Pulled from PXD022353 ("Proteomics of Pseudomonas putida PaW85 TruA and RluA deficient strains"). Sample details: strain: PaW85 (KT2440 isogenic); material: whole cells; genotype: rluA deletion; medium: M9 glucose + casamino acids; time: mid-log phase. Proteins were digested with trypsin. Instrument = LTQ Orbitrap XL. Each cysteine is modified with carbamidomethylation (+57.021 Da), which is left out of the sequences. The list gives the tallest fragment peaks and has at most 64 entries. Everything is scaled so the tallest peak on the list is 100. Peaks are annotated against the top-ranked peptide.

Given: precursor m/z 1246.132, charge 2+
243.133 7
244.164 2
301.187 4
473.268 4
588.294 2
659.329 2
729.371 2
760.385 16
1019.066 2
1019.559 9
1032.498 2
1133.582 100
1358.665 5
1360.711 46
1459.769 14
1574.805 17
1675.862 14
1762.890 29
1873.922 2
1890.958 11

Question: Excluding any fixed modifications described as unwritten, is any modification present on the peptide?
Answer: No, there is none to report.

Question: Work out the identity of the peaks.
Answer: 244.164 (y(2) +PK), 301.187 (y(3) +G), 473.268 (y(5) +AT), 588.294 (y(6) +D), 659.329 (y(7) +A), 760.385 (y(8) +T), 1133.582 (y(11) +PYI), 1360.711 (y(13) +NL), 1459.769 (y(14) +V), 1574.805 (y(15) +D), 1675.862 (y(16) +T), 1762.890 (y(17) +S), 1890.958 (y(18) +Q), 243.133 (b(2) +IE), 729.371 (b(7)), 1032.498 (b(10) +STD), 1358.665 (b(13) +VNL), 1873.922 (y(18)-NH3)

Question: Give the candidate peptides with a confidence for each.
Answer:
1. IELSSAQSTDVNLPYITADATGPK (99%)

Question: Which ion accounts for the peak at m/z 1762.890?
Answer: For m/z 1762.890, the assignment is y(17): the last 17 residues (STDVNLPYITADATGPK), charge 1+.

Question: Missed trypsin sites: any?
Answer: There are none.

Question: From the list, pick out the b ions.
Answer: b2, b7, b10 and b13.

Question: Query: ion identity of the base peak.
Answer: m/z: 1133.582 | Ion: y(11) | Description: the last 11 residues (PYITADATGPK), charge 1+